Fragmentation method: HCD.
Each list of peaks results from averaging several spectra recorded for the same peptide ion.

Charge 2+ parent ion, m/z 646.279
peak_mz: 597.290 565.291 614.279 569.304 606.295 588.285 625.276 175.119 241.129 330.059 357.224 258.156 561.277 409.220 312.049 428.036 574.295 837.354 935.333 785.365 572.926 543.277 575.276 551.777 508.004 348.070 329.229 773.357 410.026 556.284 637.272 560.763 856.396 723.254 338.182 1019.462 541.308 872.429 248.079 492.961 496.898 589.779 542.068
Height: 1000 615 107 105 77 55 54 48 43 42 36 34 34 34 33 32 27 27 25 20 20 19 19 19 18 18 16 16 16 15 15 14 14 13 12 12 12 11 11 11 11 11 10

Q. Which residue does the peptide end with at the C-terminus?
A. Residue: arginine (R).

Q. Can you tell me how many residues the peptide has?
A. 10 residues long.

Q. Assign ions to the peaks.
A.
y1: 175.119
b2-NH3: 241.129
b2: 258.156
a3: 329.229
y2: 338.182
b3: 357.224
y3: 409.220
a5: 541.308
b5: 569.304
parent-H3PO4^2: 597.290
parent-CH4SO^2: 614.279
y5-H3PO4: 625.276
parent-H2O^2: 637.272
y5: 723.254
b7-H3PO4: 785.365
y7-H3PO4: 837.354
b8-H3PO4: 856.396
y7: 935.333
b9-H3PO4: 1019.462

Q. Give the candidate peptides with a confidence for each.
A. TRVPDM(+15.99)S(+79.97)AYR (99%)

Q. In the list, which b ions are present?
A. b2, b3 and b5.

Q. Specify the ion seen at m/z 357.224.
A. m/z 357.224 is labelled b3, which refers to the first 3 residues (TRV), charge 1+.

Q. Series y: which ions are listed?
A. y1, y2, y3, y5 and y7.

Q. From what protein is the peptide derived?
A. Leucine-responsive regulatory protein (lrp, P0ACJ0), residues 119 to 128.